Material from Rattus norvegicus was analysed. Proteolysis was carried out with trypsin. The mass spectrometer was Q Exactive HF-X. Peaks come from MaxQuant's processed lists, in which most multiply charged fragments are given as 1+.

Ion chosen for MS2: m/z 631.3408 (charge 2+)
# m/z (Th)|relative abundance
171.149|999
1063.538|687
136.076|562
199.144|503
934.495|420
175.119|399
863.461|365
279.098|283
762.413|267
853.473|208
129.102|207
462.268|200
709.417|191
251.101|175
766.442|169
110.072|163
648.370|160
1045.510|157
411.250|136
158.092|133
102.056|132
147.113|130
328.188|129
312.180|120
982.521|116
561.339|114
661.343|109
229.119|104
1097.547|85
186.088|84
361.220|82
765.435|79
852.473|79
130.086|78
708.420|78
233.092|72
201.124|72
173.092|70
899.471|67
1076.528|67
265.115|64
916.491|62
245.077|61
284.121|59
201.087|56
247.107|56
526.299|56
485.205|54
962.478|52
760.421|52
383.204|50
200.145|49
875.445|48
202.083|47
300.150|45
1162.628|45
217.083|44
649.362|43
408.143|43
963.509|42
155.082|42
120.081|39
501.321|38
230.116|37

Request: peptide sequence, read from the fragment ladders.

The precursor at m/z 631.3408 with charge 2+ has a neutral mass of 1260.667 Da.

y ions in order from the C-terminus, measured from water plus a proton (19.018):
y1 175.119: +156.101 = R
y3 361.220: +186.101 = a gap that may be S + V (this step gives no order)
y4 462.268: +101.048 = T
y5 561.339: +99.071 = V
y6 648.370: +87.031 = S
y7 762.413: +114.043 = N
y8 863.461: +101.048 = T
y9 934.495: +71.034 = A
y10 1063.538: +129.043 = E
What is left from the last y ion to MH+: 198.14 = perhaps V + V

The b ladder begins at 1.007 (a proton) and is read from the N-terminus:
b2 199.144: +198.137 = perhaps V + V
b3 328.188: +129.044 = E

Result: [gap 198.137]EATNSVT[gap 186.101]R, incomplete where a mass is shown.

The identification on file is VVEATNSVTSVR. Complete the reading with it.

- VV: calculated 198.137, observed 198.137
- SV: calculated 186.100, observed 186.101
Calculated mass 1260.667 Da; observed 1260.667 Da.

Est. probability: 99%
Annotated peaks:
| m/z | ion |
|---|---|
| 171.149 | a_2 |
| 1063.538 | y_10 |
| 199.144 | b_2 |
| 934.495 | y_9 |
| 175.119 | y_1 |
| 863.461 | y_8 |
| 762.413 | y_7 |
| 462.268 | y_4 |
| 648.370 | y_6 |
| 158.092 | y_1-NH3 |
| 102.056 | immonium E |
| 328.188 | b_3 |
| 561.339 | y_5 |
| 229.119 | int. VE |
| 361.220 | y_3 |
| 201.124 | int. VT |
| 173.092 | int. AT |
| 916.491 | y_9-H2O |
| 201.087 | int. EA |
| 200.145 | b_2 13C |
| 202.083 | int. NS |
| 155.082 | int. AT-H2O |